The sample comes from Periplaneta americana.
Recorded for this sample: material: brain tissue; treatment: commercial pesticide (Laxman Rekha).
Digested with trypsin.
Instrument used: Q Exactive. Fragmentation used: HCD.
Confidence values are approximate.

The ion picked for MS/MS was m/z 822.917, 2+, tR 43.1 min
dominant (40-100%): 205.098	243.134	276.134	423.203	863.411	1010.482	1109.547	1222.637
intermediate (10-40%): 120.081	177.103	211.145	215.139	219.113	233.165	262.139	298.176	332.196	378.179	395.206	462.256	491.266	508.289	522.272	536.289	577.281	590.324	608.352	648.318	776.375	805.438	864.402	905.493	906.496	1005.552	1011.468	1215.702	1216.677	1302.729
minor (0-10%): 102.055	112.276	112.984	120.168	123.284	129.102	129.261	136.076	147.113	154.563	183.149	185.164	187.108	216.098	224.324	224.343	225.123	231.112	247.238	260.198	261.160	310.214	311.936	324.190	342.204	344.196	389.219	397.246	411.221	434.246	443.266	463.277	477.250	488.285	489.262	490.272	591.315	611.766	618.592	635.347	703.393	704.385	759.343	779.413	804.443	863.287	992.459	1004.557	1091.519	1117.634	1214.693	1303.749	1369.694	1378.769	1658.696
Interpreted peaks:
mz,ion
147.113,y1+
262.139,y2+
462.256,y4+
577.281,y5+
648.318,y6+
776.375,y7+
863.411,y8+
1010.482,y9+
1109.547,y10+
1222.637,y11+
1369.694,y12+
205.098,b2+
276.134,b3+
423.203,b4+
536.289,b5+
635.347,b6+
129.102,y1-H2O+
759.343,y7-NH3+
992.459,y9-H2O+
1091.519,y10-H2O+
177.103,a2+
395.206,a4+
508.289,a5+
216.098,int(SQ)
219.113,int(FA)
233.165,int(FI-CO)
261.160,int(FI)
332.196,int(AFI)
120.081,F immonium
Candidate peptides: {"GFAFIVFSQADSIDK": 0.99}
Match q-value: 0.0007 | Protein: RRM domain-containing protein (ANN_23339, A0ABQ8SL96) | Protein's organism: Periplaneta americana